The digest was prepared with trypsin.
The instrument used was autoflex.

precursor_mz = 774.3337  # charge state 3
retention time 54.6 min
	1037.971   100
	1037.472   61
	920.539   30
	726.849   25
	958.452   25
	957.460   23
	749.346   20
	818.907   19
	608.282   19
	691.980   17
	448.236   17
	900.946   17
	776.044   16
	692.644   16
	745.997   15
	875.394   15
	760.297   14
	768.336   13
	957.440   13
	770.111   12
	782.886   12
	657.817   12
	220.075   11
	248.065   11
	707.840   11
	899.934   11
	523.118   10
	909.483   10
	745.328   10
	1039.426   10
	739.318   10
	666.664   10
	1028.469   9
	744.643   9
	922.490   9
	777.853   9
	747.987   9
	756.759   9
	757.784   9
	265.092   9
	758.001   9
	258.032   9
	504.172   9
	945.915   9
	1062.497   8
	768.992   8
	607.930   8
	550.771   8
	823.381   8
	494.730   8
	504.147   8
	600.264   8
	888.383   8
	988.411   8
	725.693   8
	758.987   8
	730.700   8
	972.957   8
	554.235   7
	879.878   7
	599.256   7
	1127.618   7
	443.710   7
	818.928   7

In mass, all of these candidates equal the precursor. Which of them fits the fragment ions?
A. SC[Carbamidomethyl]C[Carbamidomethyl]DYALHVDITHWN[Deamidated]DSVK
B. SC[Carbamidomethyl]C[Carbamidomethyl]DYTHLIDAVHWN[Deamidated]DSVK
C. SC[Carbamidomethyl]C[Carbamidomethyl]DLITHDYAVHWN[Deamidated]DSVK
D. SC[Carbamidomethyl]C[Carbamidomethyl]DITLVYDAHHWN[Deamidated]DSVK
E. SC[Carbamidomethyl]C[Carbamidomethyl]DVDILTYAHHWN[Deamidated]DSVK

A = SC[Carbamidomethyl]C[Carbamidomethyl]DYALHVDITHWN[Deamidated]DSVK. Series b and y, matched ions: 13 for A, 9 for B, 9 for C, 9 for D and 9 for E.

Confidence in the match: 98%
Assigned peaks: 220.08 (a2) | 248.07 (b2) | 443.71 (y7^2) | 448.24 (y4) | 504.17 (WN[Deamidated]DS internal) | 523.12 (b4) | 550.77 (y9^2) | 608.28 (y10^2) | 657.82 (y11^2) | 691.98 (y17^3) | 745.33 (y18^3) | 749.35 (y6) | 768.34 (p-18^3) | 782.89 (y13^2) | 879.88 (b14^2) | 899.93 (y15^2) | 957.46 (y16^2) | 1028.47 (y17-18^2) | 1037.47 (y17^2) | 1037.97 (y17^2 iso1)